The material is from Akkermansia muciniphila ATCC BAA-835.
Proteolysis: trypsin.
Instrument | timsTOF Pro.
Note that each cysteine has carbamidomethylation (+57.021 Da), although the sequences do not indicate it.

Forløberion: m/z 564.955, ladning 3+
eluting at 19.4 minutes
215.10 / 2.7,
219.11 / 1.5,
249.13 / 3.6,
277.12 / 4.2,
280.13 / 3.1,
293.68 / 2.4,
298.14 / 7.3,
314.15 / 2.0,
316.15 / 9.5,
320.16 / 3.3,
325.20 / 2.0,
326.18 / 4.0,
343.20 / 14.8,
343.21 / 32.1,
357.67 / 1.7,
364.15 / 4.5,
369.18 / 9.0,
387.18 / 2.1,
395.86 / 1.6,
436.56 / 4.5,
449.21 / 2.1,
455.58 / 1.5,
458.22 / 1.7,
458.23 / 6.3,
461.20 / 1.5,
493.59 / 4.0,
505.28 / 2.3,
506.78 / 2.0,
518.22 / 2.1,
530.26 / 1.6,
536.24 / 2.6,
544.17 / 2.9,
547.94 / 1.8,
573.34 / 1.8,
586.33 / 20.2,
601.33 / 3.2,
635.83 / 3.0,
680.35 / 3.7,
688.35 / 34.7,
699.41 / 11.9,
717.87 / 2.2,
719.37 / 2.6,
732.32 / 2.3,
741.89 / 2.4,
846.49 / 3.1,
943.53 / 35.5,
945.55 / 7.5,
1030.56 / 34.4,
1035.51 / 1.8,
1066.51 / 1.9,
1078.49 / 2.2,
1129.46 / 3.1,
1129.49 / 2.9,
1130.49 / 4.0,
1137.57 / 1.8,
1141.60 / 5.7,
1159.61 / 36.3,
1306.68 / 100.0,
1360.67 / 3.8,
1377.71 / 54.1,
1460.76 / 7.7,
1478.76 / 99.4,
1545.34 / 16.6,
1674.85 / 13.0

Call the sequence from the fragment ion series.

The uncharged mass of the precursor at m/z 564.955 (3+) is 1691.843 Da.

y ions read from the C-terminal end; the starting point is water plus a proton (19.018):
y? 343.21: +324.19 = unidentified residues
y? 458.23: +115.02 = D
y? 586.33: +128.10 = K
y? 699.41: +113.08 = L/I
y? 846.49: +147.08 = F
y? 943.53: +97.04 = P
y? 1030.56: +87.03 = S
y? 1159.61: +129.05 = E
y? 1306.68: +147.07 = F
y? 1377.71: +71.03 = A
y? 1478.76: +101.05 = T
Final y -> MH+: 214.09 = perhaps D + V (order unknown)

The b series is read from the N-terminus and starts from a proton (1.007):
b2 215.10: +214.09 = perhaps D + V (order unknown)
b3 316.15: +101.05 = T
b4 387.18: +71.03 = A

Reading, N- to C-terminus: {214.09}TAFESPFLKD{324.19} (unresolved stretches are given as masses). Each L may be isoleucine.

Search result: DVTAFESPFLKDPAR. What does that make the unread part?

The gap of 214.09 is DV, calculated 214.095.
The gap of 324.19 is PAR, calculated 324.191.
Total: 1691.852 Da calculated, 1691.843 Da from the precursor.

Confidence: 99%
Ion assignments: 215.10 b2; 277.12 int. FE; 298.14 b3-H2O; 316.15 b3; 320.16 int. TAF; 325.20 y3-H2O; 326.18 y3-NH3; 343.21 y3; 369.18 b4-H2O; 387.18 b4; 458.23 y4; 461.20 int. FESP; 493.59 y13+++; 506.78 y9-H2O++; 586.33 y5; 601.33 int. PFLKD; 680.35 y12-H2O++; 699.41 y6; 732.32 b7-H2O; 846.49 y7; 943.53 y8; 1030.56 y9; 1141.60 y10-H2O; 1159.61 y10; 1306.68 y11; 1360.67 y12-NH3; 1377.71 y12; 1460.76 y13-H2O; 1478.76 y13